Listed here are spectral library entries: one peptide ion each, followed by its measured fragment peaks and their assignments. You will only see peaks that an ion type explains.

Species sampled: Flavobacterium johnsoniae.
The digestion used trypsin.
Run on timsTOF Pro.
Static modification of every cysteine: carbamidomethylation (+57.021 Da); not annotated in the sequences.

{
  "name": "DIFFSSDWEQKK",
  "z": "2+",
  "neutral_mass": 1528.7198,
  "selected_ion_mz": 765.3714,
  "masses": [201.123,229.118,275.205,364.166,376.186,382.179,460.727,505.252,523.252,532.316,610.290,718.388,815.405,833.412,920.459,980.406,1007.474,1127.467,1154.544,1301.615,1529.727],
  "heights": [21,18,18,15,103,16,28,10,28,47,16,30,10,31,198,12,259,27,311,353,1000],
  "ann": ["a2+","b2+","y2+","int FFS-H2O","b3+","int FFS","y7++","b4-H2O+","b4+","y4+","b5+","y5+","y6-H2O+","y6+","y7+","b8-H2O+","y8+","b9+","y9+","y10+","precursor+"]
}
Certainty: 0.99